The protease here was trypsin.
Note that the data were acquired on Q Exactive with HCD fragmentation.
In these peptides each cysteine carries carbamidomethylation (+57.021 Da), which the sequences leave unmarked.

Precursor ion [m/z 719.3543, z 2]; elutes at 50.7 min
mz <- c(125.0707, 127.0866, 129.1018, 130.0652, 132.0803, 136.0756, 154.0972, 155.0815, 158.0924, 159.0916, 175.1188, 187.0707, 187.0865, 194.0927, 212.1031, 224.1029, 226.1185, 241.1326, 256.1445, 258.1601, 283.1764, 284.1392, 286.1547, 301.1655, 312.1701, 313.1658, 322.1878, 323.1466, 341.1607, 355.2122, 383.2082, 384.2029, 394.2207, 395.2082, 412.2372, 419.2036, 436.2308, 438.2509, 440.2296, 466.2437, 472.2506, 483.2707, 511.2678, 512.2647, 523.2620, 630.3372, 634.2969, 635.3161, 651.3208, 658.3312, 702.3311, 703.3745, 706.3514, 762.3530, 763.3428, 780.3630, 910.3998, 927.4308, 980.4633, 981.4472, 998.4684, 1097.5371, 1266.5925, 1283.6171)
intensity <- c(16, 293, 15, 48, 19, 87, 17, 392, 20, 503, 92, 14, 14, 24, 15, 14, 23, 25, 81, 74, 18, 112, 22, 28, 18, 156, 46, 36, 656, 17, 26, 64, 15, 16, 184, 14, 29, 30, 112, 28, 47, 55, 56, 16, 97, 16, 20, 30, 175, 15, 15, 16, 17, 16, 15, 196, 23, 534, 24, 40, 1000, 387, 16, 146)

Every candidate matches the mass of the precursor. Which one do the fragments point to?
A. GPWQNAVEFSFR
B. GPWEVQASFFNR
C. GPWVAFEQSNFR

Answer: C

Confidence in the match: 99%
Peak assignments:
175.1188  y1
322.1878  y2
436.2308  y3
523.2620  y4
651.3208  y5
780.3630  y6
927.4308  y7
998.4684  y8
1097.5371  y9
1283.6171  y10
155.0815  b2
341.1607  b3
440.2296  b4
511.2678  b5
658.3312  b6
158.0924  y1-NH3
419.2036  y3-NH3
634.2969  y5-NH3
762.3530  y6-H2O
763.3428  y6-NH3
910.3998  y7-NH3
980.4633  y8-H2O
981.4472  y8-NH3
1266.5925  y10-NH3
323.1466  b3-H2O
127.0866  a2
313.1658  a3
412.2372  a4
483.2707  a5
630.3372  a6
256.1445  PW-CO internal
258.1601  WV-CO internal
284.1392  PW internal
286.1547  WV internal
383.2082  PWV internal
159.0916  imm. W